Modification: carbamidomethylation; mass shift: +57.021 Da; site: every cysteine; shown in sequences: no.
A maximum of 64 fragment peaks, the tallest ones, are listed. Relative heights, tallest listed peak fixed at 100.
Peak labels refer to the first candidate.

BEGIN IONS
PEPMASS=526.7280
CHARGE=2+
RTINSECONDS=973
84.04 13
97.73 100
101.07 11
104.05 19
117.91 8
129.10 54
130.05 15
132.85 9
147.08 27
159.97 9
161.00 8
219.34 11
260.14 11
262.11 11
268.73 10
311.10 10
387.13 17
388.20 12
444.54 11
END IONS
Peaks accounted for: 84.04 (Imm-Q-NH3), 101.07 (Imm-Q), 104.05 (Imm-M), 130.05 (y1-NH3), 147.08 (y1), 260.14 (b2), 262.11 (y2), 388.20 (b3)
Rank 1: MKQQM[+15.9949]QDQ
How sure: 0.98
Modified residues: oxidation on M5; Chemical formula: C40H69N13O16S2; Calculated monoisotopic mass: 1051.4427 Da; Error: -1.2 ppm; Bonds covered: 4 of 7; From protein: Septin-5 (Septin5, Q9Z2Q6); Organism: Mus musculus; Measured neutral mass: 1051.441 Da; Stretches of unproven order: M1-K2, Q4-Q6

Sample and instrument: In terms of species, the sample is from Mus musculus. Conditions of this sample: material: whole brain; genotype: microglia-specific Grb2 knockout (Cx3cr1-Cre Grb2 fl/fl); health: hydrocephalus. Proteins were cut into peptides with trypsin. The fragmentation method was HCD, and the measurements were made on Q Exactive Plus.